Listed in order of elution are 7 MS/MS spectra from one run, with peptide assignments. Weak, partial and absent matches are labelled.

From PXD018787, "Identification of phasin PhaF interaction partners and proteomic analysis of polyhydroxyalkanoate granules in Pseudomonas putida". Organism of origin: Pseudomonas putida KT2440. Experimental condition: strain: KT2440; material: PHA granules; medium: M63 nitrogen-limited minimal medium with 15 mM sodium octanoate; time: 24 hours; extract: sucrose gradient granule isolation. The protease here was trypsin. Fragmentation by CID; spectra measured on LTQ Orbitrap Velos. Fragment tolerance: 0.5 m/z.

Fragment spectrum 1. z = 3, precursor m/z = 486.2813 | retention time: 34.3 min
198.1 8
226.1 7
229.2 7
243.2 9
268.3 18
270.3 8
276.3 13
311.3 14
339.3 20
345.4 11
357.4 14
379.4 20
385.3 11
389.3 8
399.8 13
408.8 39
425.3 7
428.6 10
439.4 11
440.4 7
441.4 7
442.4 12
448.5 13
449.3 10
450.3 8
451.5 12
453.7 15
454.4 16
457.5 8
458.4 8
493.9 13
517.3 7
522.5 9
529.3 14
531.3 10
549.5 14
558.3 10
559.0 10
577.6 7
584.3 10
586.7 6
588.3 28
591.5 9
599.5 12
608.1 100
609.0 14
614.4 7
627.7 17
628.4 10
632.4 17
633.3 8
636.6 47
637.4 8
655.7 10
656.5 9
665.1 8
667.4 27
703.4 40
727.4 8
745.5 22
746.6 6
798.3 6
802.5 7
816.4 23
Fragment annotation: 276.3 = y2, 389.3 = y3, 517.3 = y4, 632.4 = y5, 745.5 = y6, 493.9 = y8++, 558.3 = y9++, 608.1 = y10++, 243.2 = b2, 584.3 = b5, 591.5 = b10++, 614.4 = y5-H2O, 226.1 = b2-NH3, 633.3 = y5 iso1, 746.6 = y6 iso1
Candidate peptides:
1. [Carbamidomethyl]-GKVEIQLDKIEK [50%]
2. GK[Carbamidomethyl]VEIQLDKIEK [20%]
Too few site-determining ions to place the modification firmly.

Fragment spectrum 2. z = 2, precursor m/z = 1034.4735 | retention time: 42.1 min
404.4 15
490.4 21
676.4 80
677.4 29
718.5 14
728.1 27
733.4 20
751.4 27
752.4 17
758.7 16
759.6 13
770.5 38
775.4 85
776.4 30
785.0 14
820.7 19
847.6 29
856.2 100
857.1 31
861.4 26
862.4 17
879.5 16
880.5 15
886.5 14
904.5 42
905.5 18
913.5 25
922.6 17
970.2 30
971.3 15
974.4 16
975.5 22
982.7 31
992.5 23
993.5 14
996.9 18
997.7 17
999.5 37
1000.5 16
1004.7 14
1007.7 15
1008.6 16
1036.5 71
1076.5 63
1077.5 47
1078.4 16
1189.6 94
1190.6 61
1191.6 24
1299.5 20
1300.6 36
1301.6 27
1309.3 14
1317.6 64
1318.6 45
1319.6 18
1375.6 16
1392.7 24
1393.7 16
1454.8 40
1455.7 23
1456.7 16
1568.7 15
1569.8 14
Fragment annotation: 490.4 = y4, 676.4 = y6, 775.4 = y7, 904.5 = y8, 1076.5 = y9, 1189.6 = y10, 1317.6 = y11, 1454.8 = y12, 728.1 = y12++, 1568.7 = y13, 785.0 = y13++, 820.7 = y14++, 856.2 = y15++, 913.5 = y16++, 970.2 = y17++, 751.4 = b7, 879.5 = b8, 992.5 = b9, 1392.7 = b12, 886.5 = y8-H2O, 1300.6 = y11-NH3, 733.4 = b7-H2O, 861.4 = b8-H2O, 974.4 = b9-H2O, 975.5 = b9-NH3, 1375.6 = b12-NH3, 677.4 = y6 iso1, 752.4 = b7 iso1, 776.4 = y7 iso1, 905.5 = y8 iso1, 993.5 = b9 iso1, 1077.5 = y9 iso1, 1190.6 = y10 iso1, 1301.6 = y11-NH3 iso1, 1318.6 = y11 iso1, 1393.7 = b12 iso1, 1455.7 = y12 iso1, 1569.8 = y13 iso1
Candidate peptides:
1. ELDAANHQLD[Carbamidomethyl]EVGEEVSR [75%]

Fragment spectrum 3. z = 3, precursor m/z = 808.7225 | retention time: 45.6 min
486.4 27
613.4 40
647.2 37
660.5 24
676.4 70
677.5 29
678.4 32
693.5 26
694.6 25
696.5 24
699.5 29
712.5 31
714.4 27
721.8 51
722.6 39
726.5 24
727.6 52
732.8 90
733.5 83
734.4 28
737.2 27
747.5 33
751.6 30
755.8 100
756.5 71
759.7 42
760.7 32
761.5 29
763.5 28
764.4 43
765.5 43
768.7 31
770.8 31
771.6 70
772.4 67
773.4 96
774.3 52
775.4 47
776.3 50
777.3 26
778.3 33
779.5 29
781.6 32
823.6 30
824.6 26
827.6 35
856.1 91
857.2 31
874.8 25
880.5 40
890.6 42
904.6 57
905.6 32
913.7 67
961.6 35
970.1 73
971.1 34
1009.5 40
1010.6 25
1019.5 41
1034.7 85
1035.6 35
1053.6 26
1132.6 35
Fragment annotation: 676.4 = y6, 904.6 = y8, 1019.5 = y9, 1132.6 = y10, 699.5 = y12++, 756.5 = y13++, 827.6 = y15++, 970.1 = y17++, 1034.7 = y18++, 486.4 = b4, 771.6 = b6, 647.2 = b11++ or y17+++, 913.7 = y16++ or b8, 677.5 = y6 iso1, 905.6 = y8 iso1
Candidate peptides:
1. IDKELD[Carbamidomethyl]AANHQLDEVGEEVSR [50%]
2. IDKELDAANH[Carbamidomethyl]QLDEVGEEVSR [5%]
Too few site-determining ions to place the modification firmly.

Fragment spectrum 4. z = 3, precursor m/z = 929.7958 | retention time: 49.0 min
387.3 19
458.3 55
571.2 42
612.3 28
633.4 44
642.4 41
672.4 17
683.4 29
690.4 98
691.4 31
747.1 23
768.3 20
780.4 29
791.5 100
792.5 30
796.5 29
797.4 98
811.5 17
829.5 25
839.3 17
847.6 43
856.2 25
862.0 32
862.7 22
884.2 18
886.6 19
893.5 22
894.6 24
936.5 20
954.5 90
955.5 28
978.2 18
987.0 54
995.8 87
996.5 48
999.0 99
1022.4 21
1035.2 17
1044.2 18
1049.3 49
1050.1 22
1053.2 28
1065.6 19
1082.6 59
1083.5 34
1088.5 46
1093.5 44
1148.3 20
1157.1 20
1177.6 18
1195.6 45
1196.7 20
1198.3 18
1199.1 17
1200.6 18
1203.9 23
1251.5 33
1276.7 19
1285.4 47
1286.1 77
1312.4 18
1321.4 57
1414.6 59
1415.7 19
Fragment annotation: 633.4 = y7, 690.4 = y8, 791.5 = y9, 954.5 = y10, 1082.6 = y11, 1195.6 = y12, 995.8 = y20++, 1053.2 = y21++, 1088.5 = y22++, 1203.9 = y24++, 612.3 = b6, 797.4 = b8, 894.6 = b9, 1093.5 = b11, 999.0 = b19++, 1049.3 = b20++, 1157.1 = b23++, 1285.4 = b26++, 1321.4 = b27++, 672.4 = y8-H2O, 936.5 = y10-H2O, 1177.6 = y12-H2O, 1044.2 = y21-H2O++, 780.4 = b8-NH3, 683.4 = b7 or y14++, 1065.6 = y11-NH3 or a11, 1276.7 = y13-H2O or b26-H2O++, 691.4 = y8 iso1, 792.5 = y9 iso1, 955.5 = y10 iso1, 1083.5 = y11 iso1, 1196.7 = y12 iso1
Candidate peptides:
1. GQPVTEANPQAN[Deamidated]DVAVLQYTGGTTGVAK [75%]

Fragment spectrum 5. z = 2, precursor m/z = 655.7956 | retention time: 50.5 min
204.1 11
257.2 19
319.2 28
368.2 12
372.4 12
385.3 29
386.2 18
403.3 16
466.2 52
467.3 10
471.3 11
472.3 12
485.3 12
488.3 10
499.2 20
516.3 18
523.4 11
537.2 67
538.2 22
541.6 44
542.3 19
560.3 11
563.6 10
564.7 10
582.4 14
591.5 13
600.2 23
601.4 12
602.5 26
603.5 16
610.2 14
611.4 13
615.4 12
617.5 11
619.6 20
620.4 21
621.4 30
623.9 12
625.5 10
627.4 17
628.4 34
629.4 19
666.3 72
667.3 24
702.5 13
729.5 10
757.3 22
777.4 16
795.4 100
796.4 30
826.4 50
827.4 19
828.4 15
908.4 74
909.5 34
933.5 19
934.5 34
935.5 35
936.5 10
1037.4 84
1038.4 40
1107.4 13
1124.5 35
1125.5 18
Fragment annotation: 319.2 = y2, 466.2 = y3, 537.2 = y4, 666.3 = y5, 795.4 = y6, 908.4 = y7, 1037.4 = y8, 1124.5 = y9, 516.3 = b4, 777.4 = y6-H2O, 627.4 = b5-H2O, 488.3 = a4, 467.3 = y3 iso1, 538.2 = y4 iso1, 667.3 = y5 iso1, 796.4 = y6 iso1, 909.5 = y7 iso1, 1038.4 = y8 iso1, 1125.5 = y9 iso1
Candidate peptides:
1. WSELEEAFD[Carbamidomethyl]K [40%]
2. WSELEEAFDK[Carbamidomethyl] [30%]
Too few site-determining ions to place the modification firmly.

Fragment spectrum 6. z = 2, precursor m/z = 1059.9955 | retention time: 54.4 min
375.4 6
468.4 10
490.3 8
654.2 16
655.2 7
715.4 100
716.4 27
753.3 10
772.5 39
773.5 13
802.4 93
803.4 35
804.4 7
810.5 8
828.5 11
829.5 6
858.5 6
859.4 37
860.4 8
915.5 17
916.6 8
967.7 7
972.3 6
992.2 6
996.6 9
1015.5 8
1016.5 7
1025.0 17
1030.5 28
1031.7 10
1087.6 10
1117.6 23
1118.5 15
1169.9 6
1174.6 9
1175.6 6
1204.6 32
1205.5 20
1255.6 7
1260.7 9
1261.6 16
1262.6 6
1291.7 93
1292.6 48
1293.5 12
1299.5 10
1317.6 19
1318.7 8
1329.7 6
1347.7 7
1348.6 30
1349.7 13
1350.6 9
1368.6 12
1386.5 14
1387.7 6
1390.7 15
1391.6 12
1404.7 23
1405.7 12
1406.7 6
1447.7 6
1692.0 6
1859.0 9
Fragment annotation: 490.3 = y4, 715.4 = y6, 802.4 = y7, 915.5 = y8, 1087.6 = y9, 1174.6 = y10, 1261.6 = y11, 1348.6 = y12, 1447.7 = y13, 858.5 = b7, 1204.6 = b10, 1317.6 = b11, 1404.7 = b12, 654.2 = b5-H2O, 753.3 = b6-H2O, 1015.5 = b9-NH3, 1299.5 = b11-H2O, 1386.5 = b12-H2O, 716.4 = y6 iso1, 803.4 = y7 iso1, 916.6 = y8 iso1, 1016.5 = b9-NH3 iso1, 1175.6 = y10 iso1, 1205.5 = b10 iso1, 1262.6 = y11 iso1, 1318.7 = b11 iso1, 1349.7 = y12 iso1, 1405.7 = b12 iso1
Candidate peptides:
1. ELQDWVSSSD[Carbamidomethyl]LSPQDISR [50%]

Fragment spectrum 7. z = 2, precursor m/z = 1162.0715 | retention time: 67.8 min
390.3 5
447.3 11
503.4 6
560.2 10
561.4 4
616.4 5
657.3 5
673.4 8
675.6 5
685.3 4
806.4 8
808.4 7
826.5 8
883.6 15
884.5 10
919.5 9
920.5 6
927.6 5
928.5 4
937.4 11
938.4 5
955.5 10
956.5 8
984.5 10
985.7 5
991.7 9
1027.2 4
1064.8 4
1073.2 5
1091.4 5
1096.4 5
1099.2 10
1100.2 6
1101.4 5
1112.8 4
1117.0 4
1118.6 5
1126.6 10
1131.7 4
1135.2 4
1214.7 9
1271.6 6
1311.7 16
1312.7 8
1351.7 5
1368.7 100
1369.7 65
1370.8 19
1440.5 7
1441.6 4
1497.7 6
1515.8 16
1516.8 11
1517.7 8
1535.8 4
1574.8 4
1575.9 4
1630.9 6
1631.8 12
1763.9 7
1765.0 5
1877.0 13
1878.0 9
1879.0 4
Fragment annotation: -
Candidate peptides: unidentified